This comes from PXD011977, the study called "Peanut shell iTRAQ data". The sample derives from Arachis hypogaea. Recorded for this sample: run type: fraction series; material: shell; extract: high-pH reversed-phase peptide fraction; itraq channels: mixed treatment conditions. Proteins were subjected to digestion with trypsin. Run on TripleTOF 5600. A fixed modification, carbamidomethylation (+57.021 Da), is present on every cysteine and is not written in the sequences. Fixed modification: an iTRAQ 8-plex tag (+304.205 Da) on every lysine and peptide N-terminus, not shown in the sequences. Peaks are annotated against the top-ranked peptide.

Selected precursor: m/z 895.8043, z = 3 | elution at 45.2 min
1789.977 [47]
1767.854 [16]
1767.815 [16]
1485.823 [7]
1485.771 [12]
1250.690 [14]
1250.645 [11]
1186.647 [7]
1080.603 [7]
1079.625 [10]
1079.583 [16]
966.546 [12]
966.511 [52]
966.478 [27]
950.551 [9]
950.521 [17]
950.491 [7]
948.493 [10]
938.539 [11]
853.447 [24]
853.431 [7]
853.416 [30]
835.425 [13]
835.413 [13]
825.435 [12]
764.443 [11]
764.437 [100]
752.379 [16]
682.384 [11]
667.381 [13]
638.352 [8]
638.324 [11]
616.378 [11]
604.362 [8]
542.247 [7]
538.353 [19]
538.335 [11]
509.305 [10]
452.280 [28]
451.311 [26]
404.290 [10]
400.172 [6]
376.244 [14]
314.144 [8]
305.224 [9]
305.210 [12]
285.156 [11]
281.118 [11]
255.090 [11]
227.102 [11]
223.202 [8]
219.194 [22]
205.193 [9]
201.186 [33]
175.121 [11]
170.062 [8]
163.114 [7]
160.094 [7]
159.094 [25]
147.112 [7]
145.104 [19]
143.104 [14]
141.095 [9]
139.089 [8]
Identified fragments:
immonium W: 159.094
int(IGN): 285.156
tag ion: 305.210
y1: 451.311
b1: 452.280
b2: 509.305
y2: 538.353
b3: 638.352
y3: 667.381
b4: 752.379
y4: 764.443
a5: 825.435
b5-H2O: 835.425
b5: 853.431
b6-H2O: 948.493
y5: 950.521
b6: 966.511
b7: 1079.625
b9: 1250.690
Ranked matches: {"FGENTIIGNIDTGVWPESK": 0.99}
Chemical formula: C107[13C]14H189N29[15N]2O37 | Calculated monoisotopic mass: 2684.4271 Da | Error: -13.4 ppm | Cleavages seen: 13 of 18 | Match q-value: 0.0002 | Species: Arachis hypogaea